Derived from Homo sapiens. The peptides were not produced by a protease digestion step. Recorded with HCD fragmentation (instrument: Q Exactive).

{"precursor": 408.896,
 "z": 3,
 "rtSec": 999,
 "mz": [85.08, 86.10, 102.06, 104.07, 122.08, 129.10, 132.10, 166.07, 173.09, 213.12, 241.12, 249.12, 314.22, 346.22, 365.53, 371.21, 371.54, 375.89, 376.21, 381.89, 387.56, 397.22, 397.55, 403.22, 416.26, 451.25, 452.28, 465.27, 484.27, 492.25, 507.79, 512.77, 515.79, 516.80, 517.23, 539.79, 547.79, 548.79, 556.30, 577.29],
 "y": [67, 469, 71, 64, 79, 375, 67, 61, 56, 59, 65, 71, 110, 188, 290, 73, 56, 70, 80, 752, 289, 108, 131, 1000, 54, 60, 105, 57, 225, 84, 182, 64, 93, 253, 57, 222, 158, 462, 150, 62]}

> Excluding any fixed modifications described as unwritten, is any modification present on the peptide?
Yes. Modification list: oxidation on M8.

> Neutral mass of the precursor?
Taking the proton mass 1.00728 off the m/z and then multiplying by 3 gives 1223.666 Da.

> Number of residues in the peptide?
Residue count: 9.

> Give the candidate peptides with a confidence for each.
KEFEKRKM(ox)L, secure

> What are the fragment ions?
86.10 (imm(L/I)); 102.06 (imm(E)); 132.10 (y1); 241.12 (b2-NH3); 314.22 (y5-CH4SO²⁺); 346.22 (y5²⁺); 387.56 (precursor-CH4SO³⁺); 403.22 (precursor-NH3³⁺); 452.28 (y7-CH4SO²⁺); 465.27 (b7-NH3²⁺); 484.27 (y7²⁺); 516.80 (y8-CH4SO²⁺); 517.23 (b4-NH3); 539.79 (y8-H2O²⁺); 548.79 (y8²⁺)

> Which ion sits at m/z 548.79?
m/z 548.79 corresponds to y8²⁺, i.e. the last 8 residues (EFEKRKML), charge 2+.

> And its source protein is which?
Succinate--CoA ligase [ADP/GDP-forming] subunit alpha, mitochondrial (SUCLG1, P53597), residues 338 to 346.

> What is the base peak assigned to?
Ion precursor-NH3³⁺ is the peak at m/z 403.22: the whole peptide after loss of ammonia.

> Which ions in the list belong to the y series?
y1, y5, y7 and y8.